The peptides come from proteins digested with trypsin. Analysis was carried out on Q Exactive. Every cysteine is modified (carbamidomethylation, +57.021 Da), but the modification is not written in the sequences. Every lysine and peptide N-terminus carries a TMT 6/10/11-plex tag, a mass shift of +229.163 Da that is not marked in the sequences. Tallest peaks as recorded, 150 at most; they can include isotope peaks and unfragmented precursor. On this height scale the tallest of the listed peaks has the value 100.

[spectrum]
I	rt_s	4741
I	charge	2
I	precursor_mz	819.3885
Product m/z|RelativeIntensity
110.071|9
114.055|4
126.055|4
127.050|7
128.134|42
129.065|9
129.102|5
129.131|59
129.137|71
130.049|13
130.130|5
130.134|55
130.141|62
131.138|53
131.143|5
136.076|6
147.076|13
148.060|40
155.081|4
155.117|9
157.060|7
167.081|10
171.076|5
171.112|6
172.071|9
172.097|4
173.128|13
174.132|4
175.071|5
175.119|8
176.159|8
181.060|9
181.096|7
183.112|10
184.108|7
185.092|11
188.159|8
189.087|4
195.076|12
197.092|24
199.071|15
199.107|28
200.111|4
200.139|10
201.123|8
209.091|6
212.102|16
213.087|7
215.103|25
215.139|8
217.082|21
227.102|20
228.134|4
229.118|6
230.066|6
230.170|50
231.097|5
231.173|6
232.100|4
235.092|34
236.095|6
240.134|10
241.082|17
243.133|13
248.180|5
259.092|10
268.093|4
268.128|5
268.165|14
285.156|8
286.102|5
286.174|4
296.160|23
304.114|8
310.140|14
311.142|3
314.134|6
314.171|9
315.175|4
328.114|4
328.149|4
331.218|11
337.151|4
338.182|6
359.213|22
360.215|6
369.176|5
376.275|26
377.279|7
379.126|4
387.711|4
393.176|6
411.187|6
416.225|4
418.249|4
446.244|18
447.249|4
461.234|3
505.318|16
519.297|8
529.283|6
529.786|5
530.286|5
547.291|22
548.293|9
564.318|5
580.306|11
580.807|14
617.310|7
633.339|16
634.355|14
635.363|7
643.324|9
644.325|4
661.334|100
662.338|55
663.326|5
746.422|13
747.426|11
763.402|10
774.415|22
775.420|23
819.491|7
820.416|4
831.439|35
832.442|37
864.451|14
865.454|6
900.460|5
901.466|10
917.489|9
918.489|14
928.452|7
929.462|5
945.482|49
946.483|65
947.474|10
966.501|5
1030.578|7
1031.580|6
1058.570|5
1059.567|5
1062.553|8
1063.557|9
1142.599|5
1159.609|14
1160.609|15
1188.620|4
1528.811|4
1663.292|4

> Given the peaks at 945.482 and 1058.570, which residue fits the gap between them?
Observed 113.088, residue mass 113.084, matched to leucine or isoleucine (L/I).

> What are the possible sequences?
ESTNLGNLEESSE, probability 99%

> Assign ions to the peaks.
{"148.060": "y1", "235.092": "y2", "359.213": "b1", "446.244": "b2", "547.291": "b3", "661.334": "b4", "774.415": "b5", "831.439": "b6", "945.482": "b7", "1058.570": "b8", "130.049": "y1-H2O", "217.082": "y2-H2O", "304.114": "y3-H2O", "529.283": "b3-H2O", "643.324": "b4-H2O", "928.452": "b7-NH3", "331.218": "a1", "418.249": "a2", "519.297": "a3", "633.339": "a4", "746.422": "a5", "917.489": "a7", "1030.578": "a8", "285.156": "int NLG", "230.170": "whole tag", "128.134": "reporter", "129.131": "reporter", "129.137": "reporter", "130.130": "reporter", "130.134": "reporter", "130.141": "reporter", "131.138": "reporter", "131.143": "reporter", "231.173": "whole tag 13C", "236.095": "y2 13C", "360.215": "b1 13C", "447.249": "b2 13C", "548.293": "b3 13C", "644.325": "b4-H2O 13C", "662.338": "b4 13C", "747.426": "a5 13C", "832.442": "b6 13C", "929.462": "b7-NH3 13C", "1031.580": "a8 13C", "1059.567": "b8 13C"}

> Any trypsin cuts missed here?
No.